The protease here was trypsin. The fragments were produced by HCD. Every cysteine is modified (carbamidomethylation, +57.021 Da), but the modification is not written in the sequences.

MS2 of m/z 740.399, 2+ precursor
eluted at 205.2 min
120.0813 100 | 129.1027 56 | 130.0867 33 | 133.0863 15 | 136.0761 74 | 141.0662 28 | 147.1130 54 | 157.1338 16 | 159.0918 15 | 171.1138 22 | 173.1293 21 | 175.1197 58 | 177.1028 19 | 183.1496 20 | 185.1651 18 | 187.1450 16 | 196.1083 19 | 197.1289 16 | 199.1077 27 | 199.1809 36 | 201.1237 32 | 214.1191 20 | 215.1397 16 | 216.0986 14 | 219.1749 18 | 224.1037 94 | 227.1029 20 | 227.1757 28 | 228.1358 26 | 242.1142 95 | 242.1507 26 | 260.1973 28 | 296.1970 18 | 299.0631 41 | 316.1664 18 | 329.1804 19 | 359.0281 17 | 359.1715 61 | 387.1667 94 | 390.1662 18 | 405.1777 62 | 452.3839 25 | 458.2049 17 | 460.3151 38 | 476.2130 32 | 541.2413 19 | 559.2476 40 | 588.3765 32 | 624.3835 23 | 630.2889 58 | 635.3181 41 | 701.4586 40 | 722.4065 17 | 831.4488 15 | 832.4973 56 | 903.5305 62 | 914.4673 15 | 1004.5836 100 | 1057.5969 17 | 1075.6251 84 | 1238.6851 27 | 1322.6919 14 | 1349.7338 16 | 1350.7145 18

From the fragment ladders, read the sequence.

The precursor m/z of 740.399 at charge 2+ translates to a neutral mass of 1478.783 Da.

Start at 19.018 (water plus a proton) and follow the y series from the C-terminus:
y1 147.1130: +128.0952 = K
y2 260.1973: +113.0843 = L/I
y4 460.3151: +200.1178 = a gap that may be L/I + S, or T + V (this step gives no order)
y5 588.3765: +128.0614 = Q
y6 701.4586: +113.0821 = L/I
y7 832.4973: +131.0387 = M
y8 903.5305: +71.0332 = A
y9 1004.5836: +101.0531 = T
y10 1075.6251: +71.0415 = A
y11 1238.6851: +163.0600 = Y
From the last y ion to the intact peptide (MH+): 241.11 = a gap (residues unknown)

The b ladder begins at 1.007 (a proton) and is read from the N-terminus:
b1 141.0662: +140.0589 = P with the terminal +43.01
b2 242.1142: +101.0480 = T
b3 405.1777: +163.0635 = Y
b4 476.2130: +71.0353 = A

So far the sequence reads (carb)-PTYATAMLQ<200.1178>LK, with masses in place of the unread parts. Each L may be isoleucine.

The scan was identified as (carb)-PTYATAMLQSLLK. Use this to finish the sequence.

200.1178 Da is SL, whose residues add up to 200.116.
The peptide's calculated mass is 1478.780 Da.

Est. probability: 99%
Ion assignments: y9+ at 1004.58 | b2+ at 242.11 | b3-H2O+ at 387.17 | b2-H2O+ at 224.10 | y10+ at 1075.63 | imm. Y at 136.08 | y8+ at 903.53 | b3+ at 405.18 | b6-H2O+ at 630.29 | y1-H2O+ at 129.10 | y7+ at 832.50 | y1+ at 147.11 | b5-H2O+ at 559.25 | y6+ at 701.46 | y4+ at 460.32 | internal-LL-CO at 199.18 | y1-NH3+ at 130.09 | y5+ at 588.38 | b4+ at 476.21 | internal-SL at 201.12 | internal-LL at 227.18 | y2+ at 260.20 | b1+ at 141.07 | y11+ at 1238.69 | internal-LQ at 242.15 | internal-SL-CO at 173.13 | a2+ at 214.12 | internal-LQS at 329.18 | b4-H2O+ at 458.20 | internal-QS at 216.10